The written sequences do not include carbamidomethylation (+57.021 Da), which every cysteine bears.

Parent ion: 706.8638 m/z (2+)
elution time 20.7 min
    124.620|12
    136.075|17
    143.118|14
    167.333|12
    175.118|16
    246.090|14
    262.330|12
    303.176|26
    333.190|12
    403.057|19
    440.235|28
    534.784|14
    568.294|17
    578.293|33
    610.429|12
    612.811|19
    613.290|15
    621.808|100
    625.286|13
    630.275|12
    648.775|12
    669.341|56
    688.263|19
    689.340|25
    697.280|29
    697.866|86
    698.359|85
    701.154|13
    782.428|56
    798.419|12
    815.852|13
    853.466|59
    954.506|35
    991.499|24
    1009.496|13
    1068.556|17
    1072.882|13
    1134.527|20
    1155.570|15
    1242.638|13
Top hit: GLSSNTALTQHQR
ID confidence: firm
Modifications: none; Precursor error: -2.6 ppm; Intensity explained: 68%; Neutral mass: 1411.713 Da
Matched peaks:
  143.118 a2+
  175.118 y1+
  303.176 y2+
  440.235 y3+
  534.784 y9++
  568.294 y4+
  578.293 y10++
  612.811 y11-H2O++
  613.290 b7-H2O+
  621.808 y11++
  669.341 y5+
  697.866 precursor-H2O++
  698.359 precursor-NH3++
  782.428 y6+
  853.466 y7+
  954.506 y8+
  1068.556 y9+
  1155.570 y10+
  1242.638 y11+

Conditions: Fragmentation method: HCD. These are synthetic peptides, not a digest.